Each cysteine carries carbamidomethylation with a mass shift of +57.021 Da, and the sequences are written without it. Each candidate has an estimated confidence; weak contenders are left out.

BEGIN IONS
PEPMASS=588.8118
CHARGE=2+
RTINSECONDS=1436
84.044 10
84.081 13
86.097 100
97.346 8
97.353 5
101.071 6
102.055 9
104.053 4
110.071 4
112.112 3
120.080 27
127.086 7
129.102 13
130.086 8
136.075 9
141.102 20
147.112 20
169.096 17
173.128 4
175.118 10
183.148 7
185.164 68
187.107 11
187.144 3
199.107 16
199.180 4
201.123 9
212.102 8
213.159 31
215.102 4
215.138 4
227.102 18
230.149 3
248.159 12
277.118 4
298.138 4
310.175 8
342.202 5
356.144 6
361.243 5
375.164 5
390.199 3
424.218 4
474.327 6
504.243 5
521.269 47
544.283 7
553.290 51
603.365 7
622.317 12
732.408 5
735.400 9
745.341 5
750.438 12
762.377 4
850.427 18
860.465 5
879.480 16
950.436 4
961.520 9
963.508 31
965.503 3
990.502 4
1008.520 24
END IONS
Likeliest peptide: APEEFELLTK
Reliability: 99%
Chemical formula: C54H85N11O18; Calculated mass: 1175.6074 Da; Explained intensity: 54%; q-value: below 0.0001; Precursor neutral mass: 1175.609 Da
Fragment annotation: imm(E-H2O) at 84.044, imm(K-NH3) at 84.081, imm(L/I) at 86.097, imm(E) at 102.055, imm(F) at 120.080, y1-H2O at 129.102, y1-NH3 at 130.086, a2 at 141.102, y1 at 147.112, b2 at 169.096, int(LT-CO) at 187.144, int(PE-CO) at 199.107, int(LT) at 215.138, int(PE) at 227.102, y2-H2O at 230.149, y2 at 248.159, int(EF) at 277.118, b3 at 298.138, int(PEE) at 356.144, y3 at 361.243, int(FEL) at 390.199, y4 at 474.327, y9-H2O(2+) at 544.283, y9(2+) at 553.290, y5 at 603.365, int(PEEFEL) at 745.341, y6 at 750.438, y7 at 879.480, y8-H2O at 990.502, y8 at 1008.520
Further peaks fit a co-eluting peptide: VILDLTPNYK [z=2] - b2 at 213.159, y2 at 310.175, y3 at 424.218, y4 at 521.269, y5 at 622.317, y6 at 735.400, y7 at 850.427, y8 at 963.508

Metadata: Sample organism: Canis lupus lupus. Sample details: material: periodontal ligament stem cells. Digestion was done with trypsin. Measurements were performed with Q Exactive as the instrument.